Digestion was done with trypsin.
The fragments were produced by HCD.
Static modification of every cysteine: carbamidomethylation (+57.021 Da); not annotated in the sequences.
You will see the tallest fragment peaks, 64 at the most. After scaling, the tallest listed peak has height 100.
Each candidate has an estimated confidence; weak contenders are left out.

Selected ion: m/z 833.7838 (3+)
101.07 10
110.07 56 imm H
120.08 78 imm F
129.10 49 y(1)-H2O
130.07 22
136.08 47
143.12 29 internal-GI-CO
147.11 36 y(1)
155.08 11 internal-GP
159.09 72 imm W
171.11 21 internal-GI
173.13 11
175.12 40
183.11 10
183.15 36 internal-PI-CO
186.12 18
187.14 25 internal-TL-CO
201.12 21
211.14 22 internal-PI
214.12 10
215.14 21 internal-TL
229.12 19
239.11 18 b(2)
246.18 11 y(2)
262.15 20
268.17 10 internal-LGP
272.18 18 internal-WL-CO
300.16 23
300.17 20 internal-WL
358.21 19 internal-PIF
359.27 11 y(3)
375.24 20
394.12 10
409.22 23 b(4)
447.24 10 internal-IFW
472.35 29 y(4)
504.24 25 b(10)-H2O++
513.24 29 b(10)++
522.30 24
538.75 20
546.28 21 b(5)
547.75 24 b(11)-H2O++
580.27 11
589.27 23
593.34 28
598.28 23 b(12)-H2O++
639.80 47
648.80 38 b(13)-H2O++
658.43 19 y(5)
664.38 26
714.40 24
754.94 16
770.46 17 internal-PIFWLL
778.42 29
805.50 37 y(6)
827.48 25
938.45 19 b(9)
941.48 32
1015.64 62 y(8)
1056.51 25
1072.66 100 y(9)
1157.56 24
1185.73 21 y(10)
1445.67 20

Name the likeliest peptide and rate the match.
HTGIHGSTFSSTTLGPIFWLLVK 99%

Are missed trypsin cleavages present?
Missed sites: 0.

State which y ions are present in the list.
y1, y2, y3, y4, y5, y6, y8, y9 and y10.

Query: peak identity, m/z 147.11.
The peak at m/z 147.11 belongs to y(1), i.e. the last residue (K), charge 1+.

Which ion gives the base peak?
Assignment for m/z 1072.66: y(9), i.e. the last 9 residues (GPIFWLLVK), charge 1+.